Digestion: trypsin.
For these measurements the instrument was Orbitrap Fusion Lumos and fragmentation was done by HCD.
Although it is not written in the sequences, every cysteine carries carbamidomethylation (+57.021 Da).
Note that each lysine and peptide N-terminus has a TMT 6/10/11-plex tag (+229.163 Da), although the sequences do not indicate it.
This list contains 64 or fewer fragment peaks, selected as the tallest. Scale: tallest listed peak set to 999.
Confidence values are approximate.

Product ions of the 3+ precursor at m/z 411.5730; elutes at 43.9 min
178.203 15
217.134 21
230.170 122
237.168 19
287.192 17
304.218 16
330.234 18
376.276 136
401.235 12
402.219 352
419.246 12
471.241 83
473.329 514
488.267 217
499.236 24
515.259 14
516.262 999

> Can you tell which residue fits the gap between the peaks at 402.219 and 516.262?
A gap of 114.043 fits asparagine (N), residue mass 114.043.

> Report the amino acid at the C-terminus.
K = lysine.

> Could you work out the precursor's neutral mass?
M = (m/z − 1.00728) × 3 = 1231.697 Da.

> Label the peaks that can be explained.
376.276: y(1)
473.329: y(2)
237.168: y(2)++
287.192: b(1)
402.219: b(2)
516.262: b(3)
499.236: b(3)-NH3
488.267: a(3)
230.170: whole tag

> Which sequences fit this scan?
GDNPFPK
Probability correct: 98%
Close rivals: none

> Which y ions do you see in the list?
y1 and y2.

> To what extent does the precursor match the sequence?
By calculation the m/z is 411.5728, which means an error of +0.4 ppm.

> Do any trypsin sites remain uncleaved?
It has none.